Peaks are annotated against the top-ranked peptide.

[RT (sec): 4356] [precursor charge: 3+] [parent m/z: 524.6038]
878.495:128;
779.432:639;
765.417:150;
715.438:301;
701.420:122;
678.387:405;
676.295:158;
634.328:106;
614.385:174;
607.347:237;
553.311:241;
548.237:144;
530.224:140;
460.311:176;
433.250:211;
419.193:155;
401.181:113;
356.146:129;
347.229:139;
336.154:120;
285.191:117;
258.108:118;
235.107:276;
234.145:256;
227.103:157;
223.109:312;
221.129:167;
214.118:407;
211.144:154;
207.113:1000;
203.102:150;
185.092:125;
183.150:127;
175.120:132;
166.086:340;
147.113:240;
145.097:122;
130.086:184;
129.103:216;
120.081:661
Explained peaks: y1 = 147.113; y2 = 234.145; y3 = 347.229; y4 = 460.311; y5 = 607.347; y6 = 678.387; y7 = 779.432; y8 = 878.495; b2 = 235.107; b3 = 336.154; y1-H2O = 129.103; y1-NH3 = 130.086; y6-CH4SO = 614.385; y7-CH4SO = 715.438; b4-H2O = 419.193; b5-H2O = 548.237; b6-H2O = 676.295; a2 = 207.113; internal TT-H2O = 185.092; internal TT = 203.102; internal EQ = 258.108; Imm-F = 120.081
Top hit: SFTTEQVTAM(+15.99)LLSK
Estimated confidence: near certain
Modifications: oxidation on M10 | Error: -1.1 ppm | Share of listed intensity explained: 65% | Backbone bonds with an ion: 10 of 13 | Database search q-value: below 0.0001 | Protein match: Heat shock 70 kDa protein 4 (HSPA4, E1BBY7) | Position in protein: 111-124 | Organism: Bos taurus | Precursor neutral mass: 1570.790 Da

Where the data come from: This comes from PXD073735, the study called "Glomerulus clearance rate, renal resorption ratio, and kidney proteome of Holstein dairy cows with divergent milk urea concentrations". The specimen is from Bos taurus. Sample details: strain: German Holstein; material: kidney cortex and medulla; medium: total mixed ration, 15% crude protein. enzyme=trypsin. Which instrument? Q Exactive HF.